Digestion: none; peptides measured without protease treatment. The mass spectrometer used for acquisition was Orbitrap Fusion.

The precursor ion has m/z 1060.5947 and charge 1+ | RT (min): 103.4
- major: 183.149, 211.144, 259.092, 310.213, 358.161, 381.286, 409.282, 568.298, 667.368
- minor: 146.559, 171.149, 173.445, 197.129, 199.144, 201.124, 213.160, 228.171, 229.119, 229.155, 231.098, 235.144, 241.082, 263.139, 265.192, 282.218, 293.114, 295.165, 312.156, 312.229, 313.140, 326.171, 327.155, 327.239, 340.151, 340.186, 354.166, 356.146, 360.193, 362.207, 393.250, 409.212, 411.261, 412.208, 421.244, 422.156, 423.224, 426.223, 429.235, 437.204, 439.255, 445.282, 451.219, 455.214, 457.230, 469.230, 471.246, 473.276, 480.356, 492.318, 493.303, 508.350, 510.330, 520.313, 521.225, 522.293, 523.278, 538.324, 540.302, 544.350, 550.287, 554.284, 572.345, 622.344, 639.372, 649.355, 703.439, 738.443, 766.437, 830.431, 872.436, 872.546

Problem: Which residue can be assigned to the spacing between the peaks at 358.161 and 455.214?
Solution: Here the gap is 97.053, a match for proline (P) with its residue mass of 97.053.

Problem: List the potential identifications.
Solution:
1. EEVPLVVYL	very high

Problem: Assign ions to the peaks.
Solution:
ion	m/z
a2	231.098
b2	259.092
y2	295.165
internal VPL	310.213
internal LVV	312.229
internal EVP	326.171
b3	358.161
internal VVY	362.207
internal VPLV	409.282
b4-H2O	437.204
internal EVPL	439.255
b4	455.214
y4	493.303
a5	540.302
b5-H2O	550.287
b5	568.298
internal PLVVY	572.345
a6	639.372
b6-H2O	649.355
b6	667.368
y6	703.439
a7	738.443
b7	766.437

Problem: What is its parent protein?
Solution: Synaptopodin (SYNPO, Q8N3V7), residues 266 to 274.

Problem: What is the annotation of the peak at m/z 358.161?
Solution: The ion b3 gives the peak at m/z 358.161; it corresponds to the first 3 residues (EEV), charge 1+.

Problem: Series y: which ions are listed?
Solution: y2, y4 and y6.